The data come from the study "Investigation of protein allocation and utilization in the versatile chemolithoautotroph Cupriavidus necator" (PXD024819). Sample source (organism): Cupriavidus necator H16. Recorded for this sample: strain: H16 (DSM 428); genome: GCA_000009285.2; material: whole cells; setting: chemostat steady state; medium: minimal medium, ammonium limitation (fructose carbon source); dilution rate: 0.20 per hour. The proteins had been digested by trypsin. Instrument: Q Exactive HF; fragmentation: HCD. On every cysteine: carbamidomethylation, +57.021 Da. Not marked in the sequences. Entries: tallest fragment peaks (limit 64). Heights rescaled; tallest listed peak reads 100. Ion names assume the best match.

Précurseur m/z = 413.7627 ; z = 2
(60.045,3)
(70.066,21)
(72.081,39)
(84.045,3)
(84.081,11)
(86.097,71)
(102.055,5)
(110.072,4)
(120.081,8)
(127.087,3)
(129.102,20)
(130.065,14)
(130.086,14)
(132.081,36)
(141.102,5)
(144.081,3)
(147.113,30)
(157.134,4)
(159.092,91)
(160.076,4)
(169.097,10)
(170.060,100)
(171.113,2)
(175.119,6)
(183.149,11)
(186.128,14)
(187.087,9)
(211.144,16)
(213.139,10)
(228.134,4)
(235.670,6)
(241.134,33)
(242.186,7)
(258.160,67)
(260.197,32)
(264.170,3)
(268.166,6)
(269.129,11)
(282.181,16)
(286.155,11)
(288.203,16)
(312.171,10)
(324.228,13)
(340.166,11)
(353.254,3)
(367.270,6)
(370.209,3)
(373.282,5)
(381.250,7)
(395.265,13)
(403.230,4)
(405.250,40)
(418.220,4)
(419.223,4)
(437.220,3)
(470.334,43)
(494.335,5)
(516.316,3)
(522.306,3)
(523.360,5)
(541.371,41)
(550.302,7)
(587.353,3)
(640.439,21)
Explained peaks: 147.113 is y1; 260.197 is y2; 373.282 is y3; 470.334 is y4; 235.670 is y4^2; 541.371 is y5; 640.439 is y6; 286.155 is b2; 129.102 is y1-H2O; 130.086 is y1-NH3; 242.186 is y2-H2O; 258.160 is a2; 405.250 is p-NH3^2; 141.102 is internal-AP-CO; 169.097 is internal-AP; 171.113 is internal-VA; 183.149 is internal-PI-CO; 211.144 is internal-PI; 268.166 is internal-VAP; 282.181 is internal-API; 324.228 is internal-PIL; 381.250 is internal-VAPI; 395.265 is internal-APIL; 70.066 is immonium P; 72.081 is immonium V; 84.081 is immonium K-NH3; 86.097 is immonium L/I; 159.092 is immonium W
Ranking:
* WVAPILK	99%
Molecular formula: C42H67N9O8
Error: -0.5 ppm
Intensity explained: 65%
Backbone bonds with an ion: 6 of 6
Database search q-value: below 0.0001
Source protein: Glucose-6-phosphate 1-dehydrogenase (zwf2, Q0K136)
Location: 455-461